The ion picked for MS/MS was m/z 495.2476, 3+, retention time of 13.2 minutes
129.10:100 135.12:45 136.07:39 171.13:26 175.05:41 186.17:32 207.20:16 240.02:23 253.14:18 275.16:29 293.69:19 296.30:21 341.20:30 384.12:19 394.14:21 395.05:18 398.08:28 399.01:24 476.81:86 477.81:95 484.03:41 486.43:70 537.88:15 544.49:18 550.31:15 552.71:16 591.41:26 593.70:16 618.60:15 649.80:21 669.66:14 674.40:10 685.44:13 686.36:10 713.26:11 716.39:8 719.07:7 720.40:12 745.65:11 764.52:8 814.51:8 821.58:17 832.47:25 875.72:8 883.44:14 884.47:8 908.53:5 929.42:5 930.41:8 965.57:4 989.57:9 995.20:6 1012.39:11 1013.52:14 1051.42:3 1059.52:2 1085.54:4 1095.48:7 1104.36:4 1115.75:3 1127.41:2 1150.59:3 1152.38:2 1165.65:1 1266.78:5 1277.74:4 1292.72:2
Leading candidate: GQGTKEYEIHHGK
P(correct): 99%
Mods: none; Chemical formula: C64H98N20O21; Monoisotopic mass: 1482.7215 Da; Intensity explained: 25%; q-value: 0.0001; Protein: DnaJ homolog subfamily C member 10 (DNAJC10, Q8IXB1); Species: Homo sapiens; Precursor neutral mass: 1482.721 Da; Order not fixed by the main ion series: G1-Q2, G3-K5, I9-H10, H11-G12
Assignments:
y3 341.20
y3 2+ 171.13
y5 591.41
y5 2+ 296.30
y6 720.40
y7 883.44
y8 1012.39
y11 2+ 649.80
b7 764.52
b12 2+ 669.66
y1-H2O 129.10
b2 or y2-H2O 186.17
y7 M+1 884.47

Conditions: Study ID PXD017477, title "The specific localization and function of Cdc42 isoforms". Source species: Homo sapiens. Sample details: strain: HEK; material: cell lysate; extract: GFP-Trap immunoprecipitation, on-bead trypsin/LysC digest; time: 2 days after transfection. Enzyme: trypsin. Acquired on Orbitrap Fusion with HCD. MS2 resolution: low (0.5 m/z tolerance).